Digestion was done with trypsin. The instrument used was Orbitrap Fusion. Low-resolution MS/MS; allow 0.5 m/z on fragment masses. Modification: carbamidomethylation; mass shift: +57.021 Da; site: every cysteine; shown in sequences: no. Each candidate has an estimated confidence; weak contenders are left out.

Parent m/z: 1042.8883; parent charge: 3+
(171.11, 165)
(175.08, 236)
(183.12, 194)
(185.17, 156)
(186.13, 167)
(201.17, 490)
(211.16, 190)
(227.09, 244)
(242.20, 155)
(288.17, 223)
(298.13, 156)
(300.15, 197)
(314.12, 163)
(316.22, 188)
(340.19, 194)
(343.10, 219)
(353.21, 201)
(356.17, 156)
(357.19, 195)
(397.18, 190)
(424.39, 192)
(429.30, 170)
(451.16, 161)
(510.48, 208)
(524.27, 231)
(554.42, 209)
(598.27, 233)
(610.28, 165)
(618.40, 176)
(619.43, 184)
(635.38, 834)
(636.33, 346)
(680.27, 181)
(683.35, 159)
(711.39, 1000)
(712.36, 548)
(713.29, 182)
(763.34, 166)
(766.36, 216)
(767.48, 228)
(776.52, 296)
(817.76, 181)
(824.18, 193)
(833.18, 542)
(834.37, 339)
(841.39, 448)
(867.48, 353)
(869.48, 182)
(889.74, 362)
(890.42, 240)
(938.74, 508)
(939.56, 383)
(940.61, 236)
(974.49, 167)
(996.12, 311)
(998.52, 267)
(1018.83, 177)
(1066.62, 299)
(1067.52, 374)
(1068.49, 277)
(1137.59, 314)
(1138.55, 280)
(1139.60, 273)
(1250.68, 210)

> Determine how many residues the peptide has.
Number of residues: 28.

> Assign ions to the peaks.
- 711.39: b6
- 635.38: y5
- 712.36: b6 isotope
- 833.18: b15 2+
- 938.74: y8 or b17 2+
- 889.74: b16 2+
- 867.48: y7
- 636.33: y5 isotope
- 1137.59: y10
- 1066.62: y9
- 776.52: b14 2+
- 1138.55: y10 isotope
- 175.08: y1
- 598.27: b5
- 767.48: b14-H2O 2+
- 288.17: y2
- 766.36: y6
- 1250.68: y11
- 824.18: b15-H2O 2+
- 1018.83: b9
- 451.16: y3
- 356.17: b6 2+ or a3
- 242.20: a2

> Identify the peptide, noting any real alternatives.
LRNDVLPPLTDSDDLLVLAQATMPSYLR, high